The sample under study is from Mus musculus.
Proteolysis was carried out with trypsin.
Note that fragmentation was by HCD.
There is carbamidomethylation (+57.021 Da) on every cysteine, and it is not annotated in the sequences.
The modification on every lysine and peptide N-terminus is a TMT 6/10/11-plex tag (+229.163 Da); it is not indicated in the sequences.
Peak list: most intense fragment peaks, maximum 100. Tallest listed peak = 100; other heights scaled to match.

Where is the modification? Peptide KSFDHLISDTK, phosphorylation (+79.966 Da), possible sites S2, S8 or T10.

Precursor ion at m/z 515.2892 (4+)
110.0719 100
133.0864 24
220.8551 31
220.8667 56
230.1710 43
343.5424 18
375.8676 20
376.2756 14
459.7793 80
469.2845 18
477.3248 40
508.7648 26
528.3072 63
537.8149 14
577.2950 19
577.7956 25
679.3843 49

The ion evidence from b4 2+ at 508.7648, b5 2+ at 577.2950 and y4 at 679.3843 matches a modified S2 and not a modification on S8. Ion(s) y2 at 477.3248, b4 2+ at 508.7648 and y4 at 679.3843: match for S2, no match for T10. The site turns out to be S2: KS[Phospho]FDHLISDTK.

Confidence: 99%
What each peak is:
110.0719,imm H
459.7793,b4-H3PO4 2+
528.3072,b5-H3PO4 2+
679.3843,y4
230.1710,intact tag
477.3248,y2
508.7648,b4 2+
577.7956,b5 2+ M+1
577.2950,b5 2+
376.2756,y1